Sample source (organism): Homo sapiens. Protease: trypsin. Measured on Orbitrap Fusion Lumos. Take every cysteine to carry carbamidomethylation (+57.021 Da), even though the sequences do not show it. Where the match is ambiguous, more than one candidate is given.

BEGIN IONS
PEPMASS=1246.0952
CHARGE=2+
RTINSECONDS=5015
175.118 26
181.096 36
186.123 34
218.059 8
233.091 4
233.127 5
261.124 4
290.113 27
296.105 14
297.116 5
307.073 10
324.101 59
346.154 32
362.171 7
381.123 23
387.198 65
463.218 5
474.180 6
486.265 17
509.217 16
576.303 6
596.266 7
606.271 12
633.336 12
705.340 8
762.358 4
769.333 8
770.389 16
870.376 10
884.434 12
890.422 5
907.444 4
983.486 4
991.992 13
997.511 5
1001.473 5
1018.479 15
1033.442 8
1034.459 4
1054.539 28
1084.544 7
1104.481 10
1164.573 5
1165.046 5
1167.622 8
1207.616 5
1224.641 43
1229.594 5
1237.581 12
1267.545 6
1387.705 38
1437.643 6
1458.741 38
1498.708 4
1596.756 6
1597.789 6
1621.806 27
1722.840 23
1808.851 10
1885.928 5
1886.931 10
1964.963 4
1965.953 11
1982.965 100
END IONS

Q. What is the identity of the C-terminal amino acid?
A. Arginine, R.

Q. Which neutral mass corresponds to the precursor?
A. Evaluating 2 × (m/z − 1.00728) gives 2490.176 Da.

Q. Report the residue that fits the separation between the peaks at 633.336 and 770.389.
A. Gap 137.053: histidine (H), residue mass 137.059.

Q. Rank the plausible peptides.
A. YCGKPYTYAYGLGLNHFVPDR 0.99

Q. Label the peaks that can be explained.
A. 175.118: y1+ | 387.198: y3+ | 486.265: y4+ | 633.336: y5+ | 770.389: y6+ | 884.434: y7+ | 997.511: y8+ | 1054.539: y9+ | 1167.622: y10+ | 1224.641: y11+ | 1387.705: y12+ | 1458.741: y13+ | 1621.806: y14+ | 1722.840: y15+ | 1885.928: y16+ | 1982.965: y17+ | 991.992: y17++ | 1084.544: y19++ | 1164.573: y20++ | 324.101: b2+ | 381.123: b3+ | 509.217: b4+ | 606.271: b5+ | 769.333: b6+ | 870.376: b7+ | 1033.442: b8+ | 1104.481: b9+ | 1267.545: b10+ | 1437.643: b12+ | 1207.616: y11-NH3+ | 1964.963: y17-H2O+ | 1965.953: y17-NH3+ | 983.486: y17-NH3++ | 296.105: a2+ | 1237.581: precursor-NH3++ | 186.123: internal GK | 218.059: internal CG | 233.127: internal PY-CO | 261.124: internal PY | 346.154: internal CGK | 362.171: internal PYT | 596.266: internal PYTYA | 1886.931: y16+ isotope

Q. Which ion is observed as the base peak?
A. m/z: 1982.965 | Ion: y17+ | Description: the last 17 residues (PYTYAYGLGLNHFVPDR), charge 1+

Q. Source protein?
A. Retinoid isomerohydrolase (RPE65, Q16518), residues 426 to 446.

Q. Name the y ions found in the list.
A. y1, y3, y4, y5, y6, y7, y8, y9, y10, y11, y12, y13, y14, y15, y16, y17, y19 and y20.